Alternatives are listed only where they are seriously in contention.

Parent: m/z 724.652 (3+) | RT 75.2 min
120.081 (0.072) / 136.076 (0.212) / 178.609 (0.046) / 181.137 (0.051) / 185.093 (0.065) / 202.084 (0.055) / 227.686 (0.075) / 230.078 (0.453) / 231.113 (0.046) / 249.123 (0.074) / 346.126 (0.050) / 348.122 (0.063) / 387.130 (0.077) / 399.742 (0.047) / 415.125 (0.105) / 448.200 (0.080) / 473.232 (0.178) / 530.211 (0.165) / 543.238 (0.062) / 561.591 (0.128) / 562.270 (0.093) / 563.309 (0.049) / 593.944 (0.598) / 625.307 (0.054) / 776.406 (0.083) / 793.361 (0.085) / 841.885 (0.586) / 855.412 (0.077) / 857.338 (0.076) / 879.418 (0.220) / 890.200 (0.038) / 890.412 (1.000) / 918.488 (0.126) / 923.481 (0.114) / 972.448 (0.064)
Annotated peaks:
120.081,immonium F
136.076,immonium Y
202.084,a2
230.078,b2
231.113,int FT-H2O
249.123,int FT
593.944,y16 3+
776.406,y7
793.361,y14 2+
841.885,y15 2+
890.412,y16 2+
923.481,y8
Best match: DNYPPGFSYADFGPQFTAR and a sodium ion in place of a proton (+21.982 Da), position not fixed by the fragments
ID confidence: tentative

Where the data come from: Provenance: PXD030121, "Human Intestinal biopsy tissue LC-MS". The sample was sourced from Homo sapiens. The sample: material: colon biopsy tissue; clinical group: severe ulcerative colitis; treatment: none (no infliximab history). Proteolysis was carried out with trypsin. Instrument and fragmentation method: Orbitrap Exploris 480, HCD.